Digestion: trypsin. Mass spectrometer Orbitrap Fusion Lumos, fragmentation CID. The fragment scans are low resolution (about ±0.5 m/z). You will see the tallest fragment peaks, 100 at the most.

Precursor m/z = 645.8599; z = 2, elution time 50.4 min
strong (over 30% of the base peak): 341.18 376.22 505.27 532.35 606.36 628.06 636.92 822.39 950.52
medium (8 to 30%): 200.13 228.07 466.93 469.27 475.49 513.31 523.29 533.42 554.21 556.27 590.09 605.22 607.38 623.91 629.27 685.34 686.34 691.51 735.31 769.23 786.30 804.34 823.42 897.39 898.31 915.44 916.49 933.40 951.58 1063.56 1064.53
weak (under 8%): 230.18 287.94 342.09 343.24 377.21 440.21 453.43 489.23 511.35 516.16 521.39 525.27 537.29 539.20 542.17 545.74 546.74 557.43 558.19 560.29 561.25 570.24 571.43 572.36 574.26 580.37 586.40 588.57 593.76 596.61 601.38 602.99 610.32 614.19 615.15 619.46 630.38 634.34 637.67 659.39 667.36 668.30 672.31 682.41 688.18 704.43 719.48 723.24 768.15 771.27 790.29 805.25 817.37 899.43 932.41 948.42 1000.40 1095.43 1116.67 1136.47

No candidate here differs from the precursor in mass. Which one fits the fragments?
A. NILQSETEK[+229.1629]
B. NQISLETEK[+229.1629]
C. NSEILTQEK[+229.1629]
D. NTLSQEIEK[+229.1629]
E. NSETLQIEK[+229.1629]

Choice A, NILQSETEK[+229.1629]. b and y ions with a match: 17 for A, 10 for B, 7 for C, 5 for D and 6 for E.

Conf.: near certain, 99%
Labelled peaks: y_5 822.39, prec-H2O(2+) 636.92, y_7(2+) 532.35, y_1 376.22, y_3 606.36, y_6 950.52, b_3 341.18, y_2 505.27, y_7 1063.56, b_8 915.44, b_6 685.34, b_4 469.27, y_5+i 823.42, y_4 735.31, y_7-H2O(2+) 523.29, b_2 228.07, b_7 786.30, b_8+i 916.49, y_3+i 607.38, y_6+i 951.58, y_7+i 1064.53, a_2 200.13, y_6-NH3 933.40, b_5 556.27, b_8-NH3 898.31, b_8-H2O 897.39, b_6-H2O 667.36, b_5-NH3 539.20, y_6-H2O 932.41, y_1+i 377.21, b_5+i 557.43, b_8-NH3+i 899.43